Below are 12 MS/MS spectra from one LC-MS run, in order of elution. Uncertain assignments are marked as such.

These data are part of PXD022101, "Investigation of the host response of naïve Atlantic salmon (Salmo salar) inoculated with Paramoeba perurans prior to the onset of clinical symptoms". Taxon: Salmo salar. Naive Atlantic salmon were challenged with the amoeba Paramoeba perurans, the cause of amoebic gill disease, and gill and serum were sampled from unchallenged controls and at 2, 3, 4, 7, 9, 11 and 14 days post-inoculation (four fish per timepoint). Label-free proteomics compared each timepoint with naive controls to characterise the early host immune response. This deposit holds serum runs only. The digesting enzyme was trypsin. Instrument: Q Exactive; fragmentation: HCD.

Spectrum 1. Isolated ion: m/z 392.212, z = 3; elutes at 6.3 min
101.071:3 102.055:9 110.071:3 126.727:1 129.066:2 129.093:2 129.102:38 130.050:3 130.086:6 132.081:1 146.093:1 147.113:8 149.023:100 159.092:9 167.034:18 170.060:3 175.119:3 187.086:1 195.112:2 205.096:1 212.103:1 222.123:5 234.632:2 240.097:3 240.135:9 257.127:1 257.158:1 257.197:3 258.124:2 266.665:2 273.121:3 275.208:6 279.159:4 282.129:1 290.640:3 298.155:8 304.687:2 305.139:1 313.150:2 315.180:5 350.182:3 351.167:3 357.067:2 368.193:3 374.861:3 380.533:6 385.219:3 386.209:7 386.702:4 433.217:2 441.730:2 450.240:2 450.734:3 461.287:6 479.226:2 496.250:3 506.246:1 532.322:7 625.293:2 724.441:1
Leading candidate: EKQQEAWKK [0.99]
Modifications: none; Bond coverage: 4 of 8
Peak annotations:
mz,ion
101.071,Q immonium
102.055,a1+
129.102,y1-H2O+
130.086,y1-NH3+
147.113,y1+
159.092,W immonium
240.135,b2-H2O+
257.197,y2-H2O+
266.665,y4++
275.208,y2+
313.150,b5-H2O++
368.193,b3-H2O+
385.219,int. KQQ
386.702,y6-NH3++
450.240,y7-H2O++
450.734,y7-NH3++
461.287,y3+
496.250,b4-H2O+
506.246,b8-NH3++
532.322,y4+
625.293,b5-H2O+

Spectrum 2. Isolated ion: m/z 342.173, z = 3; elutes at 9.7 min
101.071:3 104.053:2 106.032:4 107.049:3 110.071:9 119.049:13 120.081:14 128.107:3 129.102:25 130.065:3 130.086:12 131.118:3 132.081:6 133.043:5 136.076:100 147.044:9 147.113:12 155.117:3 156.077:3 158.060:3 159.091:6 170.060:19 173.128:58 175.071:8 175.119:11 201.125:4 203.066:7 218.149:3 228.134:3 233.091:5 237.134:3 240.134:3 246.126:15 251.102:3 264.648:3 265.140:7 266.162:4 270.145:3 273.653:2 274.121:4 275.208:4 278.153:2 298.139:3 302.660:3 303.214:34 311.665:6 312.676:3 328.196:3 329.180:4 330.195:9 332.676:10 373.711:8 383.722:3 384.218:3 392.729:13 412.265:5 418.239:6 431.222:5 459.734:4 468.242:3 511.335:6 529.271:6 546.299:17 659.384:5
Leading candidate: unknown

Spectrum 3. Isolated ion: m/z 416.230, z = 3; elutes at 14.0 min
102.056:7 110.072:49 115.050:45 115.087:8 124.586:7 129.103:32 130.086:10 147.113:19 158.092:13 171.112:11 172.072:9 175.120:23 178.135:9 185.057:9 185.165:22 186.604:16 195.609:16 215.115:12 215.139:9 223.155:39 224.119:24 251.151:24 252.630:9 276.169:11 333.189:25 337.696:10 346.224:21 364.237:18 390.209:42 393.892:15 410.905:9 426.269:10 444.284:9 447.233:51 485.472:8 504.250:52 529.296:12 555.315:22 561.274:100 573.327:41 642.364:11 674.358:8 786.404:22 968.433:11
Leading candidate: KTITELGGGGGTR [0.99]
Modifications: none; Bond coverage: 9 of 12
Peak annotations:
mz,ion
102.056,E immonium
115.050,int. GG
158.092,y1-NH3+
171.112,int. LG
172.072,int. GGG
175.120,y1+
186.604,y4-H2O++
195.609,y4++
215.115,y5-H2O++
215.139,int. TI
224.119,y5++
252.630,y6++
276.169,y2+
333.189,y3+
390.209,y4+
426.269,b4-H2O+
444.284,b4+
447.233,y5+
504.250,y6+
555.315,b5-H2O+
561.274,y7+
573.327,b5+
674.358,y8+

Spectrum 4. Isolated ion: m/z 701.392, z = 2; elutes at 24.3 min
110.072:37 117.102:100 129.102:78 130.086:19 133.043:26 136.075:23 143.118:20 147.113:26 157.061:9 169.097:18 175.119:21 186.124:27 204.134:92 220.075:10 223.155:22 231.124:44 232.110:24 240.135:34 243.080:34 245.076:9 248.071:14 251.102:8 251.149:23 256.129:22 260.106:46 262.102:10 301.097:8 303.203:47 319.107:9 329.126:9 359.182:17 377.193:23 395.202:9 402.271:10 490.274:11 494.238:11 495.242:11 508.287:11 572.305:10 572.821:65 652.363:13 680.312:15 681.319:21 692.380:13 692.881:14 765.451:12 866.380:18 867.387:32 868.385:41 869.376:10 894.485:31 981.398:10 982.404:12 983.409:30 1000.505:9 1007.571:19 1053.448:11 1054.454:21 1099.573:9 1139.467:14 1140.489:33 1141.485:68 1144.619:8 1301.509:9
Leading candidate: EKHIELSYVVGK [0.99]
Modifications: none; Bond coverage: 9 of 11
Peak annotations:
mz,ion
110.072,H immonium
129.102,y1-H2O+
130.086,y1-NH3+
136.075,Y immonium
147.113,y1+
186.124,y2-H2O+
204.134,y2+
240.135,b2-H2O+
303.203,y3+
377.193,b3-H2O+
395.202,b3+
402.271,y4+
490.274,b4-H2O+
508.287,b4+
572.821,y10++
652.363,y6+
692.380,precursor-H2O++
692.881,precursor-NH3++
765.451,y7+
894.485,y8+
1000.505,b8+
1007.571,y9+
1099.573,b9+
1144.619,y10+

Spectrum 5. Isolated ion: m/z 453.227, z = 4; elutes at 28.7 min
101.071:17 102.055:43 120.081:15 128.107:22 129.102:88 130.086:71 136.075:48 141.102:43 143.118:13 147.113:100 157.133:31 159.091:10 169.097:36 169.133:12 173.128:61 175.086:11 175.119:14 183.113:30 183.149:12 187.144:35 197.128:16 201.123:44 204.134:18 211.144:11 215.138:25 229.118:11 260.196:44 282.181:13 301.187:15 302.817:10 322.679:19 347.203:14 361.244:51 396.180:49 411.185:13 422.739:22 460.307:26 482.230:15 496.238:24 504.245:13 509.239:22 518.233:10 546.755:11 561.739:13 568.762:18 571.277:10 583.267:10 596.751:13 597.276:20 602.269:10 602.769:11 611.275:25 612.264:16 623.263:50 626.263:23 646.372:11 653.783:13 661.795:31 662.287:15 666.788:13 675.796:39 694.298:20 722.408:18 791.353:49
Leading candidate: none found

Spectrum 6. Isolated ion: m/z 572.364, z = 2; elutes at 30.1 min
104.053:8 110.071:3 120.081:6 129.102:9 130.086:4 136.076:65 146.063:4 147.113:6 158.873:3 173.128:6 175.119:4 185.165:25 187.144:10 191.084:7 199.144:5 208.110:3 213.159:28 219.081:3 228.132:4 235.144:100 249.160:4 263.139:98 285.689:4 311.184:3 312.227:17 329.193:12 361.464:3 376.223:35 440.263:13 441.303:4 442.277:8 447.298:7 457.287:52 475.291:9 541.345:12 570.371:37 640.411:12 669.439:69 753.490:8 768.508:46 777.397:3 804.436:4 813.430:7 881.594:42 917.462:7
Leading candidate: YVIVVIPGRK [0.99]
Modifications: none; Bond coverage: 6 of 9
Peak annotations:
mz,ion
129.102,y1-H2O+
130.086,y1-NH3+
136.076,Y immonium
147.113,y1+
185.165,int. VI-CO
199.144,int. VV
213.159,int. VI
235.144,a2+
263.139,b2+
285.689,y5++
311.184,int. PGR
312.227,int. VIV
376.223,b3+
440.263,y4-NH3+
441.303,y8++
447.298,a4+
457.287,y4+
475.291,b4+
570.371,y5+
669.439,y6+
768.508,y7+
881.594,y8+

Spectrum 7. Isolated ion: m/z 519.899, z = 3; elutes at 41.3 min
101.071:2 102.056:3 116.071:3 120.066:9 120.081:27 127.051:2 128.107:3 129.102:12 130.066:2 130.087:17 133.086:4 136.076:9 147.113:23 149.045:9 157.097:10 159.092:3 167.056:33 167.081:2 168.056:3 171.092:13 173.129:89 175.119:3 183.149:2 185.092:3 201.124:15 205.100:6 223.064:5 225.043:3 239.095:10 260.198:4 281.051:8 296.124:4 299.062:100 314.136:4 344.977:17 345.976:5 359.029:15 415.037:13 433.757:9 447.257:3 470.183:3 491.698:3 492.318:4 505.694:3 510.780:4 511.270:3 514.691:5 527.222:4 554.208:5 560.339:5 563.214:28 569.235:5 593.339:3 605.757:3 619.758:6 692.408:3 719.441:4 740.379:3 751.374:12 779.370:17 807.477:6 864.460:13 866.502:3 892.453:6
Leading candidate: unassigned

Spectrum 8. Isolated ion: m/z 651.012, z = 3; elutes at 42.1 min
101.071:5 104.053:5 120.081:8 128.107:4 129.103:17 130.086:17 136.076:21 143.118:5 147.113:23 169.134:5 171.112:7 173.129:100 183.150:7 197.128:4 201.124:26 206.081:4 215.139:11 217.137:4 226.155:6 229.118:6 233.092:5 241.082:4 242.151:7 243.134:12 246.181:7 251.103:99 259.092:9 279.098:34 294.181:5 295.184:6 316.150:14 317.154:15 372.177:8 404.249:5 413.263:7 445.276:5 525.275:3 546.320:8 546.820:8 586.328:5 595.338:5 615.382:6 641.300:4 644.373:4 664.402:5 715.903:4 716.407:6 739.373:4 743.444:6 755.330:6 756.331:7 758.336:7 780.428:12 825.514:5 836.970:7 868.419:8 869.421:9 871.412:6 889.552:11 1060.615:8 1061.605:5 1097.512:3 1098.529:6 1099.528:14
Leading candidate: DYIEELQGNPKFLSAVK [0.99]
Modifications: none; Bond coverage: 9 of 16
Peak annotations:
mz,ion
101.071,Q immonium
120.081,F immonium
129.103,y1-H2O+
130.086,y1-NH3+
136.076,Y immonium
147.113,y1+
246.181,y2+
251.103,a2+
279.098,b2+
372.177,int. IEE
404.249,y4+
445.276,y8++
586.328,y11-NH3++
644.373,int. PKFLSA
664.402,y6+
715.903,y13++
716.407,y13++ isotope
780.428,y14++
836.970,y15++
889.552,y8+
1060.615,y10+

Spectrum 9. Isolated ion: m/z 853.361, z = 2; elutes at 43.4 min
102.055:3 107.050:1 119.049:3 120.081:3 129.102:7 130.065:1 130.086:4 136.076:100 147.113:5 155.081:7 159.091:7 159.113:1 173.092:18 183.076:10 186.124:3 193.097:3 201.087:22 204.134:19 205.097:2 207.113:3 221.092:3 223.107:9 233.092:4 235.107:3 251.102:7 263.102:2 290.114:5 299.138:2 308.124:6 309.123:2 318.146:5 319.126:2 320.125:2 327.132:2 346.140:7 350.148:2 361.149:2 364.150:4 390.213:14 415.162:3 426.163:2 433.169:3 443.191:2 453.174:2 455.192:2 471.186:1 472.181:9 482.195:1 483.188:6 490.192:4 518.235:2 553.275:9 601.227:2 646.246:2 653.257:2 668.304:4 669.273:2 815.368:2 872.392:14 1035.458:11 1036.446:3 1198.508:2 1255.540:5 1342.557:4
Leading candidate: no reliable match

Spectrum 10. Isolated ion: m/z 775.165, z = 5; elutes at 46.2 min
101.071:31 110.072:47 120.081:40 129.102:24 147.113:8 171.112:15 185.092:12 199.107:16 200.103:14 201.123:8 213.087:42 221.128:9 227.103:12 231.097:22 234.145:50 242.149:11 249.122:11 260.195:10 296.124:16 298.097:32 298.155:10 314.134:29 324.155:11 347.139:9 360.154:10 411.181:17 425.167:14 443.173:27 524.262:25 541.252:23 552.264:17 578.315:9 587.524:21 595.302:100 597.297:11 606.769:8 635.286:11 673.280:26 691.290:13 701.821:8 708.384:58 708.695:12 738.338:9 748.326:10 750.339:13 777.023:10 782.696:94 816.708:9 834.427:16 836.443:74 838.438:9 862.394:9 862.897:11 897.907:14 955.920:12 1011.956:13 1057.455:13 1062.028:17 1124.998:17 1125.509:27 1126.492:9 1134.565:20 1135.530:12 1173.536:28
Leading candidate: HC(cam)ILAIQPDTEFTPPELDASSFHMGPELC(cam)TKDSK [0.99]
Modifications: carbamidomethylation on C2 and carbamidomethylation on C29; Bond coverage: 16 of 33
Peak annotations:
mz,ion
101.071,Q immonium
110.072,H immonium
120.081,F immonium
129.102,y1-H2O+
147.113,y1+
171.112,int. TP-CO
185.092,int. PD-CO
199.107,int. TP
213.087,int. PD
221.128,int. FT-CO
227.103,int. PE
231.097,int. TE
234.145,y2+
242.149,int. IQ
249.122,int. FT
296.124,int. PDT-H2O
298.097,b2+
298.155,b5++
314.134,int. PDT
324.155,int. PPE
411.181,b3+
524.262,b4+
552.264,int. PPELD
578.315,y5+
595.302,b5+
691.290,int. PDTEFT
701.821,y12++
708.384,b6+
738.338,y6+
750.339,y20+++
782.696,y21+++
836.443,b7+
862.394,y15++
862.897,y15++ isotope
897.907,y16++
1011.956,y18++
1124.998,y20++
1173.536,y21++

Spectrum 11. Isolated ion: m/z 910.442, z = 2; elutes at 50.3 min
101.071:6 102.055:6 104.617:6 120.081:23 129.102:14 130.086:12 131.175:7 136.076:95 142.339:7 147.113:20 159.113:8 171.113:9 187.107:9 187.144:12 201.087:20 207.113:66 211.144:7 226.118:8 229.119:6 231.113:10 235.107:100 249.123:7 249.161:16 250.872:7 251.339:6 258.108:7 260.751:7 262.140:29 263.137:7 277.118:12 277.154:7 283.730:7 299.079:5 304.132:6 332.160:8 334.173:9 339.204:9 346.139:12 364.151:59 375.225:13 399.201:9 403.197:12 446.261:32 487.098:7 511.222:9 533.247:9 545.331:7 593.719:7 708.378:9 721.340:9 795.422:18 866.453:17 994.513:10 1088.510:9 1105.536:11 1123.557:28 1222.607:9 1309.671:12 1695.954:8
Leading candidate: YAEFSVEQASYVALDK [0.99]
Modifications: none; Bond coverage: 12 of 15
Peak annotations:
mz,ion
101.071,Q immonium
102.055,E immonium
120.081,F immonium
129.102,y1-H2O+
130.086,y1-NH3+
136.076,Y immonium
147.113,y1+
159.113,int. SV-CO
171.113,int. VA
187.107,int. SV
201.087,int. AE
207.113,a2+
229.119,int. VE
235.107,b2+
249.123,int. EF-CO
258.108,int. EQ
262.140,y2+
263.137,int. YV
277.118,int. EF
346.139,b3-H2O+
364.151,b3+
375.225,y3+
446.261,y4+
511.222,b4+
545.331,y5+
795.422,y7+
866.453,y8+
994.513,y9+
1105.536,y10-H2O+
1123.557,y10+
1309.671,y12+

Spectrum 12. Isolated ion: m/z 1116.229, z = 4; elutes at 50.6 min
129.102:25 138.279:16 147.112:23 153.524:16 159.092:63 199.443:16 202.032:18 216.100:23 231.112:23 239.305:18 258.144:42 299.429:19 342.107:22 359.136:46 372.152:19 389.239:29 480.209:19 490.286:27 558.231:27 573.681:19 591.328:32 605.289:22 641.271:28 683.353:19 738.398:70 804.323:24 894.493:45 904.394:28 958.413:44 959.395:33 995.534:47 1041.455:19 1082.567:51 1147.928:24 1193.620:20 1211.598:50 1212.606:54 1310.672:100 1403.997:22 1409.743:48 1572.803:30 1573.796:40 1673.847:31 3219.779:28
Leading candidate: none found
Part of the spectrum fits: WGDAGATYVVESTGVFTTIEK/2 at m/z 1116.05, with y1+ 147.112, b3+ 359.136, y3+ 389.239, y4+ 490.286, b6+ 558.231, y8+ 894.493, y9+ 995.534, y10+ 1082.567, y13+ 1409.743